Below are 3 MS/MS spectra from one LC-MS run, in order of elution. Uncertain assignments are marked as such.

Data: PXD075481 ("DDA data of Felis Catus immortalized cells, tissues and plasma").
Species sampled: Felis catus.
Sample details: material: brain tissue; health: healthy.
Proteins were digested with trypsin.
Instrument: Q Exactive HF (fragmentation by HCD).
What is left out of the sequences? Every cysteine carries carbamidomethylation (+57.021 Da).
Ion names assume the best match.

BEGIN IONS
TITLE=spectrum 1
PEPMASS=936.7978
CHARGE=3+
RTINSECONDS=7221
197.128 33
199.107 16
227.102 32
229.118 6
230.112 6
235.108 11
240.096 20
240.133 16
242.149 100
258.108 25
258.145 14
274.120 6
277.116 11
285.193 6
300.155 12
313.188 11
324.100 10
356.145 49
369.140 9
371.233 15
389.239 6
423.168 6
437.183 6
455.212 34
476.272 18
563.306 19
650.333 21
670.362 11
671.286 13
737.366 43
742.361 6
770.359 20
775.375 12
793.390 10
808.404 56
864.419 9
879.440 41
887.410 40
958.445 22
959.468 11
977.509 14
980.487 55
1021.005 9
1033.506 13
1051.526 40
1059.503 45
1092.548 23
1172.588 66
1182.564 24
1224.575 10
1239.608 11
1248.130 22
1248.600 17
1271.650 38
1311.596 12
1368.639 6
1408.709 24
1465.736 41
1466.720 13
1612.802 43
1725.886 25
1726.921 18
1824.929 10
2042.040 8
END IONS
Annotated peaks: none made
Best match: unidentified
Measured neutral mass: 2807.372 Da

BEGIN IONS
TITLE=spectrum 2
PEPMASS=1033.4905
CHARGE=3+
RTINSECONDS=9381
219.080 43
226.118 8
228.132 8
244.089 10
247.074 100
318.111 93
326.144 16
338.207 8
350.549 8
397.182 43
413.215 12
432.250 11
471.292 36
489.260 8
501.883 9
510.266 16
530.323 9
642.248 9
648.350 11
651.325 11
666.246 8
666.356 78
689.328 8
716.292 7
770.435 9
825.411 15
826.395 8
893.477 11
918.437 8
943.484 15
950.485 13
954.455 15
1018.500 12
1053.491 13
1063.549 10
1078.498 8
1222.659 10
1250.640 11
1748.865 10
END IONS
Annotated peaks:
| m/z | ion |
|---|---|
| 413.215 | y(4) |
| 651.325 | y(6) |
| 950.485 | y(8) |
| 326.144 | b(3) |
| 397.182 | b(4) |
| 510.266 | b(5) |
| 825.411 | b(8) |
| 954.455 | b(9) |
| 318.111 | int(MN[+0.9840]A) |
| 489.260 | int(LHTH) |
Best match: STHALSEVEVESDSFMN[+0.9840]AVLWLHTHLGS isolated at M+1
Confidence in the match: 0.45
Competing matches: STHALSEVEVESDSFMNAVLWLHTHLGS isolated at M+2 (confidence 0.40)
A deamidated peptide is hard to tell from a heavier isotope of the unmodified one.
Species: Felis catus
Measured neutral mass: 3097.450 Da (M+1 peak)

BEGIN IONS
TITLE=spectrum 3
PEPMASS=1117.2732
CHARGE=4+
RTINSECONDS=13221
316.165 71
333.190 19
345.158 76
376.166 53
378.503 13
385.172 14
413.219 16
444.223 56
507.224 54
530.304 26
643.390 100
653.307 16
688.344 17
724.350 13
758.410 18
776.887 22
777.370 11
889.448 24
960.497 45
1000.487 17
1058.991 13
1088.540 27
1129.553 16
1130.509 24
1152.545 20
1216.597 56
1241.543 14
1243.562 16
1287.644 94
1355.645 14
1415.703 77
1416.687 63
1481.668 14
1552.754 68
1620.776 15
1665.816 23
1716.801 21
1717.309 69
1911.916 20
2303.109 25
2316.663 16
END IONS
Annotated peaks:
| m/z | ion |
|---|---|
| 530.304 | y(4) |
| 643.390 | y(5) |
| 758.410 | y(6) |
| 889.448 | y(7) |
| 960.497 | y(8) |
| 1088.540 | y(9) |
| 1216.597 | y(10) |
| 1287.644 | y(11) |
| 1415.703 | y(12) |
| 1552.754 | y(13) |
| 776.887 | y(13)(2+) |
| 1665.816 | y(14) |
| 1911.916 | y(16) |
| 2303.109 | y(19) |
| 1355.645 | y(22)(2+) |
| 1481.668 | y(24)(2+) |
| 1717.309 | y(28)(2+) |
| 345.158 | b(3) |
| 1129.553 | b(10) |
| 1130.509 | b(19)(2+) |
| 316.165 | int(FPA) |
| 376.166 | int(MPF) |
| 413.219 | int(PFPA) |
| 444.223 | int(PAFQ) |
| 507.224 | int(PFFD) |
| 688.344 | int(PFPAFQ) |
Best match: NVMPFPAFQPLNFHDMFQ[+0.9840]PFFDMIHQAQQAMDINLQR isolated at M+1
Confidence in the match: 0.35
Competing matches: NVMPFPAFQPLNFHDMFQPFFDMIHQAQQAMDINLQR isolated at M+2 (confidence 0.25); NVMPFPAFQPLN[+0.9840]FHDMFQPFFDMIHQAQQAMDINLQR isolated at M+1 (confidence 0.20); NVMPFPAFQ[+0.9840]PLNFHDMFQPFFDMIHQAQQAMDINLQR isolated at M+1 (confidence 0.05)
A deamidated peptide is hard to tell from a heavier isotope of the unmodified one.
Species: Felis catus
Measured neutral mass: 4465.064 Da (M+1 peak)